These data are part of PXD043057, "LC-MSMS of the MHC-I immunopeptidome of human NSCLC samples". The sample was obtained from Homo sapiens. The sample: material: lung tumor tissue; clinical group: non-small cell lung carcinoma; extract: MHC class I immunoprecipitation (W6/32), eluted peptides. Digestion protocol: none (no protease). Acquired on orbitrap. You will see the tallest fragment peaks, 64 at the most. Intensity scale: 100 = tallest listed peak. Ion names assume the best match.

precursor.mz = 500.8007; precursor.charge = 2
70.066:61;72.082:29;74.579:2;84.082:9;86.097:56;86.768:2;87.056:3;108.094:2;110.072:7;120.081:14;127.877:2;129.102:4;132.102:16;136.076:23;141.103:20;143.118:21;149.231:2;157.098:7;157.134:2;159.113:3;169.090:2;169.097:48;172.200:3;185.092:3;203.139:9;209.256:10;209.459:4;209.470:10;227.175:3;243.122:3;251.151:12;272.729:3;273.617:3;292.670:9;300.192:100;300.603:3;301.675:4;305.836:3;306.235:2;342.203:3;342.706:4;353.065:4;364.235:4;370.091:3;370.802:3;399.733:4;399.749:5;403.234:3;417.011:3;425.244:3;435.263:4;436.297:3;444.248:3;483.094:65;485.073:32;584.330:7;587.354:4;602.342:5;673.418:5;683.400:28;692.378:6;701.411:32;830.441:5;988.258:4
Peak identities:
imm. P: 70.066
imm. V: 72.082
imm. L/I: 86.097
imm. H: 110.072
y1: 132.102
internal PA-CO: 141.103
internal PA: 169.097
y2: 203.139
internal LL: 227.175
b2: 251.151
b5-H2O++: 292.670
y3: 300.192
b5++: 301.675
b6-H2O++: 342.203
b3: 364.235
b7++: 399.733
b5-H2O: 584.330
b5: 602.342
a6: 673.418
b6-H2O: 683.400
b6: 701.411
Peptide: HLLHTVPAL (firm, 99%)
Modifications: none
Share of listed intensity explained: 61%
Bonds covered: 6 of 8
Protein match: DDB1- and CUL4-associated factor 1 (DCAF1, Q9Y4B6)
Residues: 1286-1294
Measured neutral mass: 999.587 Da
Order not shown by the fragments: H1-L2, H4-T5